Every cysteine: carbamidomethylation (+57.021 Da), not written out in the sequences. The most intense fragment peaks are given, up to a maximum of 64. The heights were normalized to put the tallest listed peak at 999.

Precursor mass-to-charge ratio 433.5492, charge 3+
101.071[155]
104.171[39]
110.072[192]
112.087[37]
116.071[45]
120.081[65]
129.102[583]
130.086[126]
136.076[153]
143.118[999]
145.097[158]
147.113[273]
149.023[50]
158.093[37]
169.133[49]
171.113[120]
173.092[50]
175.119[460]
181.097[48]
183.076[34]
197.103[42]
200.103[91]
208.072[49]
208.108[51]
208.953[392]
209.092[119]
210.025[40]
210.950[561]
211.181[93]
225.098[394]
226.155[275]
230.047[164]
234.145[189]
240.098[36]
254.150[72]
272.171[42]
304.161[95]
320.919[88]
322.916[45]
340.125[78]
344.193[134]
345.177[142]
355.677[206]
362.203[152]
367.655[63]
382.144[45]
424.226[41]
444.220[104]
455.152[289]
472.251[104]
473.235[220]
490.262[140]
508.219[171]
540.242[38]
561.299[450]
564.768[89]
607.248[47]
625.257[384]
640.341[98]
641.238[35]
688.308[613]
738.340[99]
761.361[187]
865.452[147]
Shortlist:
#1 GISHDDIAQQSK: firm, 99%
PTMs: none; Molecular formula: C53H87N17O21; Monoisotopic mass: 1297.6262 Da; Error: -0.4 ppm; Intensity explained: 47%; Backbone bonds with an ion: 7 of 11; Source protein: C3H1-type domain-containing protein (Zc3h7a, Q3UBH9); Species: Mus musculus; Precursor neutral mass: 1297.626 Da; Order taken from the database: G1-I2, S3-D6
Peaks accounted for: 143.12 (a2); 129.10 (y1-H2O); 561.30 (y5); 625.26 (b6); 455.15 (internal SHDD); 147.11 (y1); 473.24 (y4-NH3); 110.07 (immonium H); 234.15 (y2); 101.07 (immonium Q); 362.20 (y3); 345.18 (y3-NH3); 490.26 (y4); 344.19 (y3-H2O); 130.09 (y1-NH3); 171.11 (b2); 472.25 (y4-H2O); 738.34 (b7); 564.77 (y10(2+)); 340.13 (internal SHD); 173.09 (y3-NH3(2+)); 607.25 (b6-H2O)

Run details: Species of origin: Mus musculus. Digestion of the proteins employed trypsin. The instrument was Q Exactive HF. The software merged each recognised isotope cluster into one peak at charge 1.